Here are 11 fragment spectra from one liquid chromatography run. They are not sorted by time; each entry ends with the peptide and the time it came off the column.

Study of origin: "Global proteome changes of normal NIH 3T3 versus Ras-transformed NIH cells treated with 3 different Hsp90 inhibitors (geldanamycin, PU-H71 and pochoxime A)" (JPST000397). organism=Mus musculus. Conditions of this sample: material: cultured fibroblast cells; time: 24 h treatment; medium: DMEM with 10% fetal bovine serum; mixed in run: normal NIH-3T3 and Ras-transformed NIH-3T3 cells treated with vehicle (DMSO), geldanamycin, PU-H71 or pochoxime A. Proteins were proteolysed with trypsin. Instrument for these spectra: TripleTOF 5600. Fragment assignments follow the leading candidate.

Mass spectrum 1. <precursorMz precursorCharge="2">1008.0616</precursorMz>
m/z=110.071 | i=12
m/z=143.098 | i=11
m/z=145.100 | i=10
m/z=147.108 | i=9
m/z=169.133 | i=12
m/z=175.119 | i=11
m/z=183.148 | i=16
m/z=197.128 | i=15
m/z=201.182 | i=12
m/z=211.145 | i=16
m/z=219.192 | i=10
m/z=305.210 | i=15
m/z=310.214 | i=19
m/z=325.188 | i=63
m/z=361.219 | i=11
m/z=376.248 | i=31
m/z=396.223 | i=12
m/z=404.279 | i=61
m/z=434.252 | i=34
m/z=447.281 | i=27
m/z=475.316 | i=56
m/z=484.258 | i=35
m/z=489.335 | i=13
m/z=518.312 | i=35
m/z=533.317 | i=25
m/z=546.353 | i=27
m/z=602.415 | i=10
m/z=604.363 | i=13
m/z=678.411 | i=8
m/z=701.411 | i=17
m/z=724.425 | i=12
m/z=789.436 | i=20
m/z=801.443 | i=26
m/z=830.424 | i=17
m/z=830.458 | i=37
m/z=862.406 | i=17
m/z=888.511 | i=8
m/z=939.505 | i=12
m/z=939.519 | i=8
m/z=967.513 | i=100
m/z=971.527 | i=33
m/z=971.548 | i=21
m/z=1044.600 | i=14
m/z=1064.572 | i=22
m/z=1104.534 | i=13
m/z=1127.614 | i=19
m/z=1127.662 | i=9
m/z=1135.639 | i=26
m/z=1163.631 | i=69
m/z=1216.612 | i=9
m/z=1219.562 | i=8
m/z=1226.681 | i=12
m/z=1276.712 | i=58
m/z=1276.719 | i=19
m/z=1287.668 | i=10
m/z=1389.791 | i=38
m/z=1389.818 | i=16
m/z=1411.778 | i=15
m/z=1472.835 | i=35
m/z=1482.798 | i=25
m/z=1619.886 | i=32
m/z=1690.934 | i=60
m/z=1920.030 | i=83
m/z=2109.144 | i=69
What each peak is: 175.119 y1 +R, 518.312 y4 +LMV, 971.527 y8, 1127.614 y10 +GV, 1226.681 y11 +V, 1411.778 y13 +GQ, 1482.798 y14 +A, 434.252 b1 +[+304.2054]-E, 533.317 b2 +V, 604.363 b3 +A, 789.436 b5 +GQ, 888.511 b6 +V, 1044.600 b8 +GV, 305.210 intact tag
Sequence: [+304.2054]-EVAGQVGVPLQDLMVR
Certainty: very strong
RT (min): 40.5

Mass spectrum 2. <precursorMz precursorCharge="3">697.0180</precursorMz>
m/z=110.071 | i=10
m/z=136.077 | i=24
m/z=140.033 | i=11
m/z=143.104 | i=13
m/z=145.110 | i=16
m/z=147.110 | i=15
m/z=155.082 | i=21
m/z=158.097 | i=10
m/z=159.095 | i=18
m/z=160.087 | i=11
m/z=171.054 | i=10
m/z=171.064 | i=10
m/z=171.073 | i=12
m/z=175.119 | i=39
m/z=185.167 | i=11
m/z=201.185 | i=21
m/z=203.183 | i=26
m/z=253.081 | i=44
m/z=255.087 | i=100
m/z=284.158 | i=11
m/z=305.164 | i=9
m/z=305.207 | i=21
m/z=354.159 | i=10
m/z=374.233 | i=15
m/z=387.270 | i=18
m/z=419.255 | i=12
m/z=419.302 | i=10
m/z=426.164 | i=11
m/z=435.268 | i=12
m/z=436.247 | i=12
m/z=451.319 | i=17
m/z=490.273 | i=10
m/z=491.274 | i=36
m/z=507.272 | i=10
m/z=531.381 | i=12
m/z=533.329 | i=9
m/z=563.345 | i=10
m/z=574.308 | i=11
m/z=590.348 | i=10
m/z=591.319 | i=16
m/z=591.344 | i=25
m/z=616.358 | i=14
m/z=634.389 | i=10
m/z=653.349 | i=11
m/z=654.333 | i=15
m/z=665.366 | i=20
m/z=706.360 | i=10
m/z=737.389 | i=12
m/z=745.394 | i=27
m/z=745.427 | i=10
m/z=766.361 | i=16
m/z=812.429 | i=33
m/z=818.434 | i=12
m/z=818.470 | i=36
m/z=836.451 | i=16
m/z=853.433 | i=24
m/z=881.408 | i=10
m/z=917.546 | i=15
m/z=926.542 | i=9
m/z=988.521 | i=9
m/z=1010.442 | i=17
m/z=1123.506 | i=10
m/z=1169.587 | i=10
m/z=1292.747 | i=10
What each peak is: 175.119 y1 +R, 507.272 y4 +NAF, 766.361 y6 +MQ, 881.408 y7 +D, 1010.442 y8 +E, 1123.506 y9 +L, 491.274 b2 +[+304.2054]-AD, 654.333 b3 +Y, 853.433 b5 +AQ, 305.164 y2-NH3, 136.077 imm. Y
Sequence: [+304.2054]-ADYAQLLEDMQNAFR
Certainty: strong
RT (min): 51.6

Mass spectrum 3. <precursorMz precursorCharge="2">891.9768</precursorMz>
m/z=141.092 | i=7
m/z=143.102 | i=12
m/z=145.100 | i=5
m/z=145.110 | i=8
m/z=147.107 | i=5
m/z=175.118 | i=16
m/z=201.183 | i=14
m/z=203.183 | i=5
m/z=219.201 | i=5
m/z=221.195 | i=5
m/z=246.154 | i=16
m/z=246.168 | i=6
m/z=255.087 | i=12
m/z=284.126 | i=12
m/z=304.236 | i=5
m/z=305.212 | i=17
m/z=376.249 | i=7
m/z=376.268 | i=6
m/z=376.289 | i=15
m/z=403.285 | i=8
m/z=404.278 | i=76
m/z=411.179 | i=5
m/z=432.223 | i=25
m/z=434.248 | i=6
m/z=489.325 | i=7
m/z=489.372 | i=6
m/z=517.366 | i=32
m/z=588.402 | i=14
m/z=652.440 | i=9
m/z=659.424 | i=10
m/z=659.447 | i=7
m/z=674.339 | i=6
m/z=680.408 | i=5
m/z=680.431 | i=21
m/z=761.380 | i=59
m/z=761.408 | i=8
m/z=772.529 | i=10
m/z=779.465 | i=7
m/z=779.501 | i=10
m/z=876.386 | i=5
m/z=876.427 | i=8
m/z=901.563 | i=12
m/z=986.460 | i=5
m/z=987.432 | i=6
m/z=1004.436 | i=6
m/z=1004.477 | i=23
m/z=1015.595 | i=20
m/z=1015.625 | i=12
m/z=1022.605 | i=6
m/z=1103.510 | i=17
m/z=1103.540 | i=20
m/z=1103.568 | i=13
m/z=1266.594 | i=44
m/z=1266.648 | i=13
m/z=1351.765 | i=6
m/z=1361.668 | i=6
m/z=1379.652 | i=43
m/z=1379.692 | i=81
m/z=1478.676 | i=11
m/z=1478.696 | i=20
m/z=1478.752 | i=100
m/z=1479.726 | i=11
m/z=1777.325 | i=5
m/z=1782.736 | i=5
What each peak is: 175.118 y1 +R, 246.154 y2 +A, 432.223 y4 +GE, 674.339 y6 +LE, 761.380 y7 +S, 1004.477 y9 +QD, 1103.540 y10 +V, 1266.594 y11 +Y, 1379.692 y12 +L, 404.278 b1 +[+304.2054]-V, 517.366 b2 +L, 680.431 b3 +Y, 779.501 b4 +V, 1351.765 b9, 986.460 y9-H2O, 987.432 y9-NH3, 1361.668 y12-H2O, 376.289 a1, 489.372 a2, 652.440 a3, 305.212 intact tag
Sequence: [+304.2054]-VLYVQDSLEGEAR
Certainty: very strong
RT (min): 37.8

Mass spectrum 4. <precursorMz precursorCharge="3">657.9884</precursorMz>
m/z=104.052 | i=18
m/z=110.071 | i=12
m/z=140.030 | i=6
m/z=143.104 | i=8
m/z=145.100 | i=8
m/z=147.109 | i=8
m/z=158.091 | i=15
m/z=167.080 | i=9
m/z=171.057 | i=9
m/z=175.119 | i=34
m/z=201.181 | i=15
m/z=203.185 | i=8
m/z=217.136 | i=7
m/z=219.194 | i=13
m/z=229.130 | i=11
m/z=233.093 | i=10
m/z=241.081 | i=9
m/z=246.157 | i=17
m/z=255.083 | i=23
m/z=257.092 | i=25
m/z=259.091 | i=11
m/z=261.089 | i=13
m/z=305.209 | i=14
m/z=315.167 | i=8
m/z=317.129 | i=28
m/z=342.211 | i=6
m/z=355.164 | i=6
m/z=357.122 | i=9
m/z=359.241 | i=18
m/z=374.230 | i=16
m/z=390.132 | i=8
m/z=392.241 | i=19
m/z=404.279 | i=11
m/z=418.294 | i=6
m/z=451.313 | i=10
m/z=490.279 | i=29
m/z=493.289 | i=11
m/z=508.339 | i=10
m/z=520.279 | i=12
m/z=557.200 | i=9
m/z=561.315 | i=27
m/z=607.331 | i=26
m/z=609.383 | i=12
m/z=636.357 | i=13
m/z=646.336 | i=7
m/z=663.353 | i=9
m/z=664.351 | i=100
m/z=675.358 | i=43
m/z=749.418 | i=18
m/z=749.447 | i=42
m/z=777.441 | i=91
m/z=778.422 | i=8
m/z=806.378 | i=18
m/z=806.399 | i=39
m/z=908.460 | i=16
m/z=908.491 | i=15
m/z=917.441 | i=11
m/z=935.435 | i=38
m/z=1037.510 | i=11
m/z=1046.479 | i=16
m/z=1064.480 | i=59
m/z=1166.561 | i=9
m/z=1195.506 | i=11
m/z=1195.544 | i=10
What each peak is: 175.119 y1 +R, 246.157 y2 +A, 359.241 y3 +L, 490.279 y4 +M, 561.315 y5 +A, 675.358 y6 +N, 806.399 y7 +M, 935.435 y8 +E, 1064.480 y9 +E, 1195.544 y10 +M, 392.241 b1 +[+304.2054]-S, 493.289 b2 +T, 607.331 b4 +GG, 664.351 b5 +G, 777.441 b6 +L, 908.491 b7 +M, 1037.510 b8 +E, 1166.561 b9 +E, 158.091 y1-NH3, 229.130 y2-NH3, 342.211 y3-NH3, 917.441 y8-H2O, 1046.479 y9-H2O, 646.336 b5-H2O, 636.357 a5, 749.447 a6, 233.093 ME-CO internal, 241.081 EE-H2O internal, 259.091 EE internal, 261.089 ME internal, 317.129 MNA internal, 390.132 MEE internal, 104.052 imm. M, 305.209 intact tag
Sequence: [+304.2054]-STGGGLMEEMNAMLAR
Certainty: very strong
RT (min): 45.4

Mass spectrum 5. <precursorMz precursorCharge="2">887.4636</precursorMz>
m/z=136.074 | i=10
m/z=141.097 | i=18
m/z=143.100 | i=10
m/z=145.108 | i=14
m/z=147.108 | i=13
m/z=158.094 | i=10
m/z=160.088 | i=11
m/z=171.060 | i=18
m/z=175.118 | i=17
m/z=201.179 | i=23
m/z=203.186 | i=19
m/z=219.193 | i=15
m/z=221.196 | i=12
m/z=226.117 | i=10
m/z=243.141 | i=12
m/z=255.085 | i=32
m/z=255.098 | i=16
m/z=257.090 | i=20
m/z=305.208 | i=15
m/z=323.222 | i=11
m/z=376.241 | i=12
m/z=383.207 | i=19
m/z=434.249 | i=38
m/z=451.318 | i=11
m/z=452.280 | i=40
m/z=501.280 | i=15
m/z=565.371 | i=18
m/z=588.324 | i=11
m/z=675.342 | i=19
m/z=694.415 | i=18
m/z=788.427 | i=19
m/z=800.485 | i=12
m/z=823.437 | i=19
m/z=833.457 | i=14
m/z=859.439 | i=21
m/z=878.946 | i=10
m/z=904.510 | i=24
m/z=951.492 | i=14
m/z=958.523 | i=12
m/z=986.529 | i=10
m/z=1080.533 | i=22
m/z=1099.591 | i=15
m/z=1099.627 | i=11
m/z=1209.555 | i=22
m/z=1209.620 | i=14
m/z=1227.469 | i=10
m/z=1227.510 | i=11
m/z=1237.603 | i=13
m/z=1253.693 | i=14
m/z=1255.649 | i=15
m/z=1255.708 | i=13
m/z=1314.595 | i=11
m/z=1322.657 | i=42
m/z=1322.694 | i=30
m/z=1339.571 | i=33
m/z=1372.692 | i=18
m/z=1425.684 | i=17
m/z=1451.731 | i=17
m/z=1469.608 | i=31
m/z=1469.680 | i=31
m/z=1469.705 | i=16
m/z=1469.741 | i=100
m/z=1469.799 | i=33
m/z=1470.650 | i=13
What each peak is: 175.118 y1 +R, 501.280 y4 +TPQ, 675.342 y6 +SS, 788.427 y7 +L, 951.492 y8 +Y, 1080.533 y9 +E, 1209.555 y10 +E, 1322.657 y11 +L, 452.280 b1 +[+304.2054]-F, 565.371 b2 +L, 694.415 b3 +E, 823.437 b4 +E, 986.529 b5 +Y, 1099.591 b6 +L, 158.094 y1-NH3, 383.207 y3-NH3, 1255.649 b8-H2O, 958.523 a5, 878.946 parent-NH3^2, 136.074 imm. Y
Sequence: [+304.2054]-FLEEYLSSTPQR
Certainty: very strong
RT (min): 42.4

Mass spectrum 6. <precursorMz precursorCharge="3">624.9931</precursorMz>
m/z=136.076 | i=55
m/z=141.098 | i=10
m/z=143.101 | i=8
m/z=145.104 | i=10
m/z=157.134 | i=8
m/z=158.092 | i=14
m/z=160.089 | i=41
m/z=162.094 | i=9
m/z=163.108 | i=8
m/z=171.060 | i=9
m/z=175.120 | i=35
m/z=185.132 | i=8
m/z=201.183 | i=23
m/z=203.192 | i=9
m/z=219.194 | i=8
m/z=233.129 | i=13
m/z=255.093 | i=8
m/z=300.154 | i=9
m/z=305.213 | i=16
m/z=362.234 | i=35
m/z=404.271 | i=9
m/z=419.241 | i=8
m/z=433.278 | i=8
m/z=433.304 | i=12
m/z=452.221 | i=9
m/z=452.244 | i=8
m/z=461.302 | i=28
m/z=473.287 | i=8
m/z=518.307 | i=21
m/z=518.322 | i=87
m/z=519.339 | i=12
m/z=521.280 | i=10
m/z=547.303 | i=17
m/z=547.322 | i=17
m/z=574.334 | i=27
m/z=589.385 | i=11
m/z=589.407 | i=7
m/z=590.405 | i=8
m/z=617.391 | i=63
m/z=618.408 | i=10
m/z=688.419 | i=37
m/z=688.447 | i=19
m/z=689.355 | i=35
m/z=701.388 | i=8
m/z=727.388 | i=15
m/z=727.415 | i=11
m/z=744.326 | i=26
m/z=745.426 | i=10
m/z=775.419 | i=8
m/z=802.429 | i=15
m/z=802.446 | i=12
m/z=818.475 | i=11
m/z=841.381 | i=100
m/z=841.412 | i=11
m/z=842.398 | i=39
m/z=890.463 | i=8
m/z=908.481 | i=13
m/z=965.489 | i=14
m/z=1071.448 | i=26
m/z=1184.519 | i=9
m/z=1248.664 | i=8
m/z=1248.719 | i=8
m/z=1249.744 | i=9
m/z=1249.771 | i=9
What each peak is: 175.120 y1 +R, 473.287 y4 +NAL, 574.334 y5 +T, 689.355 y6 +D, 802.446 y7 +I, 965.489 y8 +Y, 433.278 b1 +[+304.2054]-Q, 547.322 b3 +GG, 745.426 b5 +PT, 908.481 b6 +Y, 158.092 y1-NH3, 727.415 b5-H2O, 890.463 b6-H2O, 136.076 imm. Y, 305.213 intact tag
Sequence: [+304.2054]-QGGPTYYIDTNALR
Certainty: very strong
RT (min): 31.8

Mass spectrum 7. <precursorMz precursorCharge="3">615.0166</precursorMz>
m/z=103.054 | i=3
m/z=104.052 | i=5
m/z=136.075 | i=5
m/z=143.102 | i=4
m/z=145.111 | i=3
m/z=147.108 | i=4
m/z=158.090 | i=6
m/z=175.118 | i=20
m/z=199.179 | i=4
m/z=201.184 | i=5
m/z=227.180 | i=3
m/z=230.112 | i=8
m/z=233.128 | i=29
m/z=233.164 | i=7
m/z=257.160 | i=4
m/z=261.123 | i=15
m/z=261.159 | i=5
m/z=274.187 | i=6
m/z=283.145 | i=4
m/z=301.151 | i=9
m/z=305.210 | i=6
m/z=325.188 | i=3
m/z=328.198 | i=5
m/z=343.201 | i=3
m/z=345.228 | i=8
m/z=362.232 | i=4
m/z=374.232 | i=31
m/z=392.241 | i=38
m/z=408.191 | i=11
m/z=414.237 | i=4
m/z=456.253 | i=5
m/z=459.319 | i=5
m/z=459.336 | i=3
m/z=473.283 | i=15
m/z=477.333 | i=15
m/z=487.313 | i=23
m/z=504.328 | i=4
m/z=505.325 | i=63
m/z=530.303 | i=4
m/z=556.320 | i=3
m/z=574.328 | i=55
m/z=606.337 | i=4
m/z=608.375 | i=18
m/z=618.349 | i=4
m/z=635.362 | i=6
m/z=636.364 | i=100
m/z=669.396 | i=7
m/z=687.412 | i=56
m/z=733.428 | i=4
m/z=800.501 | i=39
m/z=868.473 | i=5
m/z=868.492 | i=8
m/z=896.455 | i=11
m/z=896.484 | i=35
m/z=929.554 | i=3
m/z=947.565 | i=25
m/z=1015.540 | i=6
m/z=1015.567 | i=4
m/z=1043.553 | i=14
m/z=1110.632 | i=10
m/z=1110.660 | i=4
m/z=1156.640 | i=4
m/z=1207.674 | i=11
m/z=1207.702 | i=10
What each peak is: 175.118 y1 +R, 274.187 y2 +V, 345.228 y3 +A, 473.283 y4 +Q, 574.328 y5 +T, 687.412 y6 +L, 800.501 y7 +L, 947.565 y8 +F, 1110.632 y9 +Y, 1207.674 y10 +P, 392.241 b1 +[+304.2054]-S, 505.325 b2 +L, 636.364 b3 +M, 733.428 b4 +P, 896.484 b5 +Y, 1043.553 b6 +F, 1156.640 b7 +L, 158.090 y1-NH3, 257.160 y2-NH3, 328.198 y3-NH3, 456.253 y4-NH3, 556.320 y5-H2O, 669.396 y6-H2O, 929.554 y8-H2O, 487.313 b2-H2O, 618.349 b3-H2O, 477.333 a2, 608.375 a3, 868.492 a5, 230.112 TQ internal, 233.128 PY-CO internal, 233.164 FL-CO internal, 261.123 PY internal, 261.159 FL internal, 301.151 TQA internal, 408.191 PYF internal, 414.237 LTQA internal, 104.052 imm. M, 136.075 imm. Y, 305.210 intact tag
Sequence: [+304.2054]-SLMPYFLLTQAVR
Certainty: very strong
RT (min): 50.5

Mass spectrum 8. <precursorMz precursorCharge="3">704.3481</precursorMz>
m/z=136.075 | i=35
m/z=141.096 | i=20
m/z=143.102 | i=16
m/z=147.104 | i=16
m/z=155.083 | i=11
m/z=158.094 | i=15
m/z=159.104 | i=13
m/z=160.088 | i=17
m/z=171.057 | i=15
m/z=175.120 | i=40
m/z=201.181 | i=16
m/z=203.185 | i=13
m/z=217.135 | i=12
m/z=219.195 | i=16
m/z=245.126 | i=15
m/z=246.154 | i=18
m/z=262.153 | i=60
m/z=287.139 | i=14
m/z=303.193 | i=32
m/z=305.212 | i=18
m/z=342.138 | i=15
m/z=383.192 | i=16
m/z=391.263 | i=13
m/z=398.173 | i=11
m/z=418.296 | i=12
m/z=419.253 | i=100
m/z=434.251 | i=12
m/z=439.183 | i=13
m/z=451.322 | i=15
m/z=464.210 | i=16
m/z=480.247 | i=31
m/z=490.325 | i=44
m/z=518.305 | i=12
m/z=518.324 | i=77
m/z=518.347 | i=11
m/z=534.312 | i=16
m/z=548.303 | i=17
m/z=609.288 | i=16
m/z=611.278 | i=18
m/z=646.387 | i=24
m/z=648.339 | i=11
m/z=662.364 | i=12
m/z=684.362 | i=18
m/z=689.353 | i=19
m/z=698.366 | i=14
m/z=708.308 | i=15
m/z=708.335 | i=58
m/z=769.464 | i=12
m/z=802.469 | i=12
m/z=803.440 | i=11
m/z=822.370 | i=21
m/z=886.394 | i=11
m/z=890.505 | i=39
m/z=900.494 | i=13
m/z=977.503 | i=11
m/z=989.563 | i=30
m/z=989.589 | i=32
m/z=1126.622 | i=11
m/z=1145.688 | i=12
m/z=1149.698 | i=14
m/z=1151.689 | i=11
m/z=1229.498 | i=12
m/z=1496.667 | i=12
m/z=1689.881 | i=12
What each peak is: 175.120 y1 +R, 262.153 y2 +S, 464.210 y4 +SD, 611.278 y5 +F, 708.335 y6 +P, 822.370 y7 +N, 1229.498 y10 +DEY, 1496.667 y13 +PGL, 419.253 b1 +[+304.2054]-N, 518.324 b2 +V, 769.464 b5 +PPG, 1126.622 b8 +LDE, 158.094 y1-NH3, 245.126 y2-NH3, 391.263 a1, 490.325 a2, 155.083 PG internal, 383.192 PGLD internal, 480.247 PPGLD internal, 609.288 PPGLDE internal, 136.075 imm. Y, 305.212 intact tag
Sequence: [+304.2054]-NVPPGLDEYNPFSDSR
Certainty: very strong
RT (min): 38.4

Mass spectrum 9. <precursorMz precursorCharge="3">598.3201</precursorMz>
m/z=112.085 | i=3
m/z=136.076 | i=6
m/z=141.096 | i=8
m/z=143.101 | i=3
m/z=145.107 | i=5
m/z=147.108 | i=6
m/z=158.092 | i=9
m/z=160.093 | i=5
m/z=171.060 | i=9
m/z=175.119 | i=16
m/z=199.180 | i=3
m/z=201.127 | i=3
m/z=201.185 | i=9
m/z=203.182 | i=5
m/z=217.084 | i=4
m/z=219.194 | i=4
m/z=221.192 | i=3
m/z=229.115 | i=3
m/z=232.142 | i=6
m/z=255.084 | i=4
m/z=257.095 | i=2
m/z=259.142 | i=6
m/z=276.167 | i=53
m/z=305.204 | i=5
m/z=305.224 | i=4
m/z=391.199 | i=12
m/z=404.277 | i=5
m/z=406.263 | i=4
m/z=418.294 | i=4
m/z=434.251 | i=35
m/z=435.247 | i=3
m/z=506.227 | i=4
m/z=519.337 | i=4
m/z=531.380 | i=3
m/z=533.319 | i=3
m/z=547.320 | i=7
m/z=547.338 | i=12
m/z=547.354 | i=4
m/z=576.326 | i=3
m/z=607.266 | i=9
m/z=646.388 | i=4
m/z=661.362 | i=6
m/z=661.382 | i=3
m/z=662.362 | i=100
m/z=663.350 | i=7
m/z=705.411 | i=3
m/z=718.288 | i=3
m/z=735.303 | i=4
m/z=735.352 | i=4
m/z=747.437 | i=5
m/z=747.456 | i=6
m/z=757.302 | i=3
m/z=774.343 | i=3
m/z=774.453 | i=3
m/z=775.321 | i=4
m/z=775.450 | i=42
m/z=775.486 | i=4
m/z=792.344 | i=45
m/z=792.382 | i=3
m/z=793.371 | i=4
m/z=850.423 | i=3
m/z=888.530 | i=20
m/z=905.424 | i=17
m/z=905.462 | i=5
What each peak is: 175.119 y1 +R, 276.167 y2 +T, 391.199 y3 +D, 506.227 y4 +D, 607.266 y5 +T, 792.344 y7 +GQ, 905.424 y8 +L, 434.251 b1 +[+304.2054]-E, 547.338 b2 +I, 662.362 b3 +D, 775.450 b4 +L, 888.530 b5 +L, 158.092 y1-NH3, 259.142 y2-NH3, 718.288 y6-NH3, 774.343 y7-H2O, 775.321 y7-NH3, 406.263 a1, 519.337 a2, 747.456 a4, 112.085 imm. R-NH3
Sequence: [+304.2054]-EIDLLLGQTDDTR
Certainty: very strong
RT (min): 41.0

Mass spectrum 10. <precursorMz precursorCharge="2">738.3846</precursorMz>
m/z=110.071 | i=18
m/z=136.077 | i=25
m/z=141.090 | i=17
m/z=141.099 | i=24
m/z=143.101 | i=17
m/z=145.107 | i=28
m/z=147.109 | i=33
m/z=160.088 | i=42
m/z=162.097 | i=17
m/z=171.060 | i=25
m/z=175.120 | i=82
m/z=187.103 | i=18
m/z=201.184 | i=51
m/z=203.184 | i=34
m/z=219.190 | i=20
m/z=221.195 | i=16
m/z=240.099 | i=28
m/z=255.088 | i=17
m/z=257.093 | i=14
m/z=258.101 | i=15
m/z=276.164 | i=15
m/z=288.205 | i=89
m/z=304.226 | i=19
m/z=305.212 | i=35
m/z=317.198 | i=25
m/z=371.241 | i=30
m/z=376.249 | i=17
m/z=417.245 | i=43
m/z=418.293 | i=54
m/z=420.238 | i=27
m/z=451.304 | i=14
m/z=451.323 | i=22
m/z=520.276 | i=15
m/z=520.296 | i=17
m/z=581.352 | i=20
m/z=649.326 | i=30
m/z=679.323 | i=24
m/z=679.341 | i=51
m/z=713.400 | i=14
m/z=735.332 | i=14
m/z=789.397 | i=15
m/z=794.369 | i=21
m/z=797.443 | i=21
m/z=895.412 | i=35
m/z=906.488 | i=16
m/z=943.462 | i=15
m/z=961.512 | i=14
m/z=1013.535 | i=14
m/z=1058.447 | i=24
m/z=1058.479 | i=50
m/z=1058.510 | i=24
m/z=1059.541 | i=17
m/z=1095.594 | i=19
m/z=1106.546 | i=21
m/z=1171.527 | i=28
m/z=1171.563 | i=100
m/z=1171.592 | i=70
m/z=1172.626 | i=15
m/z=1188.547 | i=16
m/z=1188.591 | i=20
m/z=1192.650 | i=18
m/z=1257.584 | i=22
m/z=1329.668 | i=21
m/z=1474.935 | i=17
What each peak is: 175.120 y1 +R, 288.205 y2 +I, 417.245 y3 +E, 679.341 y5 +FD, 794.369 y6 +D, 895.412 y7 +T, 1058.479 y8 +Y, 418.293 b1 +[+304.2054]-L, 581.352 b2 +Y, 797.443 b4 +TD, 1059.541 b6 +FD, 1188.591 b7 +E, 136.077 imm. Y, 305.212 intact tag
Sequence: [+304.2054]-LYTDFDEIR
Certainty: very strong
RT (min): 36.7

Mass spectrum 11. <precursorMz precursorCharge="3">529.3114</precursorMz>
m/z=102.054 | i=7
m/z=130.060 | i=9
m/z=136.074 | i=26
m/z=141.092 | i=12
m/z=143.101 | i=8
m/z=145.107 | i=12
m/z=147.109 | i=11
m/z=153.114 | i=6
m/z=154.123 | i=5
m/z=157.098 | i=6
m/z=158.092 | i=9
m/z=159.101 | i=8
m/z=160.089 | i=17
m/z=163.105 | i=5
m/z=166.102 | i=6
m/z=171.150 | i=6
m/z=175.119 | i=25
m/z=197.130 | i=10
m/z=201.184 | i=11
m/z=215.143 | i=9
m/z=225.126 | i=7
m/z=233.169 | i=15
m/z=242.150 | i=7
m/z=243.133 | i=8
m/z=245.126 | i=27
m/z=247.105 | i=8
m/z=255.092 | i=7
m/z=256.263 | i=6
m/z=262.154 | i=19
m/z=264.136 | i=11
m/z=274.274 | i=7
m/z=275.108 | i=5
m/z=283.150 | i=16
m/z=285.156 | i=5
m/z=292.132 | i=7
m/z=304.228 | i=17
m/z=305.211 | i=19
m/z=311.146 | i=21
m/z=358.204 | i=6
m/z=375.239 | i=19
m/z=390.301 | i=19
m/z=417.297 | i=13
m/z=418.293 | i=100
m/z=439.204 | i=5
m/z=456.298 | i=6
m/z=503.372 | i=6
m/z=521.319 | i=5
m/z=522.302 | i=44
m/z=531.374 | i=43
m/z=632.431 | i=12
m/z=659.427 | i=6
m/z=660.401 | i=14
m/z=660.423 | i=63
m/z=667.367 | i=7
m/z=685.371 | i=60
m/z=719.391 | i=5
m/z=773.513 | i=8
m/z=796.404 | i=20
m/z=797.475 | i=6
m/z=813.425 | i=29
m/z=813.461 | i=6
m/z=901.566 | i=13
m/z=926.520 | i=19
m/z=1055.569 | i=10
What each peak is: 175.119 y1 +R, 262.154 y2 +S, 375.239 y3 +I, 522.302 y4 +F, 685.371 y5 +Y, 813.425 y6 +Q, 926.520 y7 +L, 1055.569 y8 +E, 418.293 b1 +[+304.2054]-L, 531.374 b2 +L, 660.423 b3 +E, 773.513 b4 +L, 901.566 b5 +Q, 158.092 y1-NH3, 245.126 y2-NH3, 358.204 y3-NH3, 667.367 y5-H2O, 796.404 y6-NH3, 390.301 a1, 632.431 a3, 242.150 LQ internal, 243.133 LE internal, 102.054 imm. E, 136.074 imm. Y, 305.211 intact tag
Sequence: [+304.2054]-LLELQYFISR
Certainty: very strong
RT (min): 51.8